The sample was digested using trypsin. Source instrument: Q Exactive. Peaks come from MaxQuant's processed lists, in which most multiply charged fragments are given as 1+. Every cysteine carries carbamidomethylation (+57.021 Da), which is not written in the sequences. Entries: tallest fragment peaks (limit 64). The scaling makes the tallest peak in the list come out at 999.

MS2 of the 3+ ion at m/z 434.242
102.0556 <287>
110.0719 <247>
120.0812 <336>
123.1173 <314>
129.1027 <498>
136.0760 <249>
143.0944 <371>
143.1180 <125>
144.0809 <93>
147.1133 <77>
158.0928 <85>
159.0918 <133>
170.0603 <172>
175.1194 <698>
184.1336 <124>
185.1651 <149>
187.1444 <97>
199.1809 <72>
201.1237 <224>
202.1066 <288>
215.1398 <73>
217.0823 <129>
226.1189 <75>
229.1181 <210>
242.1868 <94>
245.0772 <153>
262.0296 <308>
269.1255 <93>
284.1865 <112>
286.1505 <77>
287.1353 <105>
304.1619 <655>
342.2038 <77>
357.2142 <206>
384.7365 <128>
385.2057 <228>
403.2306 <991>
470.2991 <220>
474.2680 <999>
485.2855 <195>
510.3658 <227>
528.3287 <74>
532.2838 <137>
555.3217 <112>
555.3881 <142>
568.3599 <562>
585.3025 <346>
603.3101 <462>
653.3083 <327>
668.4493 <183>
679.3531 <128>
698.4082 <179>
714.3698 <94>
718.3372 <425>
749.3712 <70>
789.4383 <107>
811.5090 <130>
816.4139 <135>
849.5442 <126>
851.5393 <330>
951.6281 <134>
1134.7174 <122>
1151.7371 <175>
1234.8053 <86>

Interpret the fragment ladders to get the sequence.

Precursor m/z 434.242 at 3+ works out to 1299.704 Da neutral mass.

With water plus a proton (19.018) as the starting point, the y ladder from the C-terminus reads:
y1 175.1194: +156.1016 = R
y2 304.1619: +129.0425 = E
y3 403.2306: +99.0687 = V
y4 474.2680: +71.0374 = A
y5 603.3101: +129.0421 = E
y6 718.3372: +115.0271 = D
The gap from the last y ion to the whole peptide (MH+) is 582.37, which corresponds to a stretch that the mass alone does not identify

Stepping through the b ions from the N-terminus, beginning from a proton (1.007):
b2 242.1868: +241.1795 = possibly K + L/I
b3 357.2142: +115.0274 = D
b4 470.2991: +113.0849 = L/I
b6 698.4082: +228.1091 = possibly D + L/I, or E + V, or M + P

The complement of y 718.3372 lies 113.08 from b 470.2991: L/I

That gives {241.1795}DLLDEAVER; these steps do not settle the rest. Read L as L or I.

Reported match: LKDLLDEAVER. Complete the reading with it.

241.1795: LK, 241.179 by calculation
Total: 1299.703 Da calculated, 1299.704 Da from the precursor.

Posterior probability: 98%
Labelled peaks:
m/z 102.0556: imm(E)
m/z 158.0928: y1-NH3
m/z 175.1194: y1
m/z 242.1868: b2
m/z 286.1505: y2-H2O
m/z 287.1353: y2-NH3
m/z 304.1619: y2
m/z 342.2038: internal-DLL
m/z 357.2142: b3
m/z 403.2306: y3
m/z 470.2991: b4
m/z 474.2680: y4
m/z 585.3025: y5-H2O
m/z 603.3101: y5
m/z 698.4082: b6
m/z 718.3372: y6